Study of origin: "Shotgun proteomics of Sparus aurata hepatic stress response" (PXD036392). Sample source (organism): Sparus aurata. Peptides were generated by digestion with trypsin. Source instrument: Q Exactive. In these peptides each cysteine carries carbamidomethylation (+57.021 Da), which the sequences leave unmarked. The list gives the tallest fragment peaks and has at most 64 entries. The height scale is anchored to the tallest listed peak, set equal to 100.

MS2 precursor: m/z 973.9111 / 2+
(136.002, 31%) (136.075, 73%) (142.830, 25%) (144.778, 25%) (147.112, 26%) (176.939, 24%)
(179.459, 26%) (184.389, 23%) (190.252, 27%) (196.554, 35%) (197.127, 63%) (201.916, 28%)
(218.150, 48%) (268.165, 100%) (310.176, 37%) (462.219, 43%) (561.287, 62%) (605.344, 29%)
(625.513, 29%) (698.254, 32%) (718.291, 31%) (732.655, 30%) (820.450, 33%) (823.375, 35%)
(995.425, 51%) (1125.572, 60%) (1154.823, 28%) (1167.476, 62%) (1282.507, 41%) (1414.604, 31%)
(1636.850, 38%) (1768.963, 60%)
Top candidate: LTAYDTDGDGDFDVEDAK, 90%
Calculated mass: 1945.8065 Da; Error: +0.6 ppm; Matched intensity: 47%; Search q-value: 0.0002; Precursor neutral mass: 1945.808 Da; Order taken from the database: L1-T6, G8-D9, G10-D11, F12-D13, E15-D16
Peaks accounted for:
136.075 → Y immonium
147.112 → y(1)
197.127 → b(2)-H2O
218.150 → y(2)
268.165 → b(3)-H2O
462.219 → y(4)
561.287 → y(5)
823.375 → y(7)
995.425 → y(9)
1167.476 → y(11)
1282.507 → y(12)